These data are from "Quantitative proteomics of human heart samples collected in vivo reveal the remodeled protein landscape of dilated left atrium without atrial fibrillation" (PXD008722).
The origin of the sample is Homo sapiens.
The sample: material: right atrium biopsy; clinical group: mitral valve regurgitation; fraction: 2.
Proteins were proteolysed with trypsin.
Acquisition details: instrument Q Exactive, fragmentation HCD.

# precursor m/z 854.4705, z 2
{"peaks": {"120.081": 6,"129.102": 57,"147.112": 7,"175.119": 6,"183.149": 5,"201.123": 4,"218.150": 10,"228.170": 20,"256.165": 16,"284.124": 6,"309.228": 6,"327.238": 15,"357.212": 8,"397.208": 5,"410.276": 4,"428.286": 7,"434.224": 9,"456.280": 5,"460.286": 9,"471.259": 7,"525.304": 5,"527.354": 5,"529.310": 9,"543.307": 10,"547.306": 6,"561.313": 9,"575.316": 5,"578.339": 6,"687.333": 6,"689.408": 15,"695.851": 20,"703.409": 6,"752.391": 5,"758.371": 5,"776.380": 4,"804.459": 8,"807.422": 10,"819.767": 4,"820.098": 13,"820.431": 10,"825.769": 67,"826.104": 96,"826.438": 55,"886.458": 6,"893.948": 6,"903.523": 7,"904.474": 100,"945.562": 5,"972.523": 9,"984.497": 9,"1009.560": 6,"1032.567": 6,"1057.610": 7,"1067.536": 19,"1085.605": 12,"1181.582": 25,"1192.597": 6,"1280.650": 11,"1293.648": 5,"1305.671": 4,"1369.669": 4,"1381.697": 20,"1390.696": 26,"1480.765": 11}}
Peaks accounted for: 147.112: y(1)+ +K, 218.150: y(2)+ +A, 434.224: y(4)+ +SE, 547.306: y(5)+ +I, 807.422: y(7)+ +PY, 904.474: y(8)+ +P, 1067.536: y(9)+ +Y, 1181.582: y(10)+ +N, 1280.650: y(11)+ +V, 1381.697: y(12)+ +T, 1480.765: y(13)+ +V, 228.170: b(2)+ +VK, 327.238: b(3)+ +V, 428.286: b(4)+ +T, 527.354: b(5)+ +V, 804.459: b(7)+ +NY, 129.102: y(1)-H2O+, 201.123: y(2)-NH3+, 886.458: y(8)-H2O+, 309.228: b(3)-H2O+, 410.276: b(4)-H2O+, 471.259: internal-PPYI, 687.333: internal-PPYISE
Sequence: VKVTVNYPPYISEAK
How sure: 99%
Calculated mass: 1706.9243 Da
Precursor mass error: +1.2 ppm
Matched intensity: 42%
Cleavages seen: 11 of 14
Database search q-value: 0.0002
Measured neutral mass: 1706.926 Da